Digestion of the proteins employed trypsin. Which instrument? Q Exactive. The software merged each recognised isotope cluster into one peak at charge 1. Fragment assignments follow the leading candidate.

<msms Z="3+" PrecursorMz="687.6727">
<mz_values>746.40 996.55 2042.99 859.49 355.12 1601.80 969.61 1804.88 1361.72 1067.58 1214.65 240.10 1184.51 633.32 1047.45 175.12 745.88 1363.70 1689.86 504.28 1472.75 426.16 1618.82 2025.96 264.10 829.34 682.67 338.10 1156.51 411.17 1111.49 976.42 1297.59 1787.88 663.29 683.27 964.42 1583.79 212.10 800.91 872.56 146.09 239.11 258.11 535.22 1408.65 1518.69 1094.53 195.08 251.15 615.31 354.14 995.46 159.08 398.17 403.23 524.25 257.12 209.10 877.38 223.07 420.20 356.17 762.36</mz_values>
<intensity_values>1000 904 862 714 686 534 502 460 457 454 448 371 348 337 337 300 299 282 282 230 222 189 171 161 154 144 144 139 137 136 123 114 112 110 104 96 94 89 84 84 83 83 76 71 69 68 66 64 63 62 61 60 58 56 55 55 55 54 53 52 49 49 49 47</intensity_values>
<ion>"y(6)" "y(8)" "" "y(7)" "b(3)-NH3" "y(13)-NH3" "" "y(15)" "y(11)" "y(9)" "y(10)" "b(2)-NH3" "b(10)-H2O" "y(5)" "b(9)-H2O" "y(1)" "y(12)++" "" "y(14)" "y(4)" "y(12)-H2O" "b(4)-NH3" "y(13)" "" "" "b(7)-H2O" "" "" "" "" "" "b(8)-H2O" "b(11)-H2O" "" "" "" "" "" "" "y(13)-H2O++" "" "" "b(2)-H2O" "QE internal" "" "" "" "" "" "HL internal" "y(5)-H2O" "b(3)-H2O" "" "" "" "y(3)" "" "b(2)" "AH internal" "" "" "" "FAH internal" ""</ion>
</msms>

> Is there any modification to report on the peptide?
None to report.

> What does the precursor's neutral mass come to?
In daltons, 2059.996, from (m/z − 1.00728) × 3.

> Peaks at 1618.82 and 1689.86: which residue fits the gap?
The distance between the peaks is 71.04, which fits the residue mass of alanine (A), 71.04.

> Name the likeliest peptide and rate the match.
1) QQDAQEFFAHLLETIDR (almost certain)